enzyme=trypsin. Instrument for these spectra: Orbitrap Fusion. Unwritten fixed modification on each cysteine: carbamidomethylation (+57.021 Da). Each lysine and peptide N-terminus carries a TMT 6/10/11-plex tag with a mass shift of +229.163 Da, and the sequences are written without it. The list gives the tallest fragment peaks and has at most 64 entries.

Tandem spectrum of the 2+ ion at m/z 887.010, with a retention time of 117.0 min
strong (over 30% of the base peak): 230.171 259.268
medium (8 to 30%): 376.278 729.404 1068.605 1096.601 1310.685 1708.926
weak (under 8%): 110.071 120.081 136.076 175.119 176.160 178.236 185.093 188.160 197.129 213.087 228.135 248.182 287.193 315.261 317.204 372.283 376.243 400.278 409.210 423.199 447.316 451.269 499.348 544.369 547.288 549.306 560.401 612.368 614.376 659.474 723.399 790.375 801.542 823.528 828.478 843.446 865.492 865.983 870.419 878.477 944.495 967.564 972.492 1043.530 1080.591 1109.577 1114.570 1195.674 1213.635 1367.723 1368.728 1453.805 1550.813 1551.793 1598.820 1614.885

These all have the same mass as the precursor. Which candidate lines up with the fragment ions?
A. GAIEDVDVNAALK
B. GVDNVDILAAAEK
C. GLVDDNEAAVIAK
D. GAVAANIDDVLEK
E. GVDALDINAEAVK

The answer is GLVDDNEAAVIAK, option C. A count of matched b and y ions gives 4 for A, 2 for B, 15 for C, 2 for D and 2 for E.

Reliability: 99%
Matched peaks: whole tag = 230.17 | y1+ = 376.28 | b5+ = 729.40 | b9+ = 1114.57 | b4+ = 614.38 | y2+ = 447.32 | b7+ = 972.49 | b8+ = 1043.53 | b2+ = 400.28 | b10+ = 1213.64 | y3+ = 560.40 | b3+ = 499.35 | b6+ = 843.45 | b1+ = 287.19 | a2+ = 372.28 | y4+ = 659.47 | a7+ = 944.50 | y6+ = 801.54